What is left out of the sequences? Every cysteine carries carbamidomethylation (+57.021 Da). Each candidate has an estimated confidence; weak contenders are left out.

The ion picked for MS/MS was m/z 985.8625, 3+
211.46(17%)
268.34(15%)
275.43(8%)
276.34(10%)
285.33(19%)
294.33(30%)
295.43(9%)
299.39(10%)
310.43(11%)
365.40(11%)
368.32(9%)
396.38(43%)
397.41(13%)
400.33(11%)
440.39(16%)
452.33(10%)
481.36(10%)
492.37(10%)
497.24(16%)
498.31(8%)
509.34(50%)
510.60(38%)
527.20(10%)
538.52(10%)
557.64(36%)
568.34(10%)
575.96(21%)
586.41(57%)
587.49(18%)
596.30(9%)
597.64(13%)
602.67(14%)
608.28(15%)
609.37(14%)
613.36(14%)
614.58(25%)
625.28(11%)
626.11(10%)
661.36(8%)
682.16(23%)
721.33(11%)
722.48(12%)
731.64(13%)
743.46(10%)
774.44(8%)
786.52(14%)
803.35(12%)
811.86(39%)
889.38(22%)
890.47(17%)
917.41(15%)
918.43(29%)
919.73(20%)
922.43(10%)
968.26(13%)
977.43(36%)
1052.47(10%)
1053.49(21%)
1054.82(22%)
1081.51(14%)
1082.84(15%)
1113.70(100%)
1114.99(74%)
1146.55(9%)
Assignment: KFQAGELDWAGMPLGQLPTESLPTLKK
Confidence in the match: highly likely, 90%
Modified residues: none
Error: +2.7 ppm
Backbone bonds with an ion: 10 of 26
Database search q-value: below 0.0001
What each peak is: y10 (1113.70), y5 (586.41), y15 2+ (811.86), y10 2+ (557.64), b8 (889.38), y5 isotope (587.49), y7 (786.52), b2 (276.34), y5-H2O (568.34), b17 2+ (922.43), b9 2+ (538.52), b10 (1146.55), b7 (774.44), b6 (661.36)

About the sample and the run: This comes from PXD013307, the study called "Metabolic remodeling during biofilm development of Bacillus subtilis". Species: Bacillus subtilis subsp. subtilis NCIB 3610 = ATCC 6051 = DSM 10. Digest: trypsin. Fragmentation was done with HCD. Low-resolution MS/MS; allow 0.5 m/z on fragment masses.